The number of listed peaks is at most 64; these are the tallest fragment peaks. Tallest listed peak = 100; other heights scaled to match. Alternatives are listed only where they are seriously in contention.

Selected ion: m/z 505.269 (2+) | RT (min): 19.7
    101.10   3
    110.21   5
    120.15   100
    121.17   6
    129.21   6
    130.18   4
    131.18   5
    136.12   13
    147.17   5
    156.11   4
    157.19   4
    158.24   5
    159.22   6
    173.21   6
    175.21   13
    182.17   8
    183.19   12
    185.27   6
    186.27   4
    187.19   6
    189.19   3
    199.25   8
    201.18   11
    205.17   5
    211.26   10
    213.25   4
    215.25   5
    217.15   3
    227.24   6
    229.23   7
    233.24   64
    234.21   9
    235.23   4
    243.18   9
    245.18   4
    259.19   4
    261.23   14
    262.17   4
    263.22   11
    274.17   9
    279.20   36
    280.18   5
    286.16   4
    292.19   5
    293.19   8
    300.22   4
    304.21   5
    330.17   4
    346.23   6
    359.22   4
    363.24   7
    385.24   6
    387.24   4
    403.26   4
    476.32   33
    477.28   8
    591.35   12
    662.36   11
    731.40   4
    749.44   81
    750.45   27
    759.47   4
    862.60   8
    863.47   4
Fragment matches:
ion	m/z
y1 +R	175.21
y3 +ST	363.24
y4 +I	476.32
y5 +D	591.35
y6 +A	662.36
y7 +S	749.44
y8 +L	862.60
b2 +FL	261.23
y2-NH3	259.19
y3-NH3	346.23
y7-H2O	731.40
b2-H2O	243.18
b3-H2O	330.17
a2	233.24
y4 M+1	477.28
y7 M+1	750.45
y8 M+1	863.47
Potential peptides:
1. FLSADISTR - confident, 99%
PTMs: none | Explained intensity: 44% | Bond coverage: 7 of 8 | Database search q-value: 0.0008 | Neutral mass: 1008.523 Da | Order not fixed by the main ion series: S7-T8

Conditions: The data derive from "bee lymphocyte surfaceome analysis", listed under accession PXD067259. The sample material stems from Apis mellifera. The sample: material: hemocytes; extract: cell-surface tryptic shaving peptides. Digest: trypsin. Mass spectrometer Orbitrap Exploris 240, fragmentation HCD. Expect fragment mass errors of up to 0.5 m/z.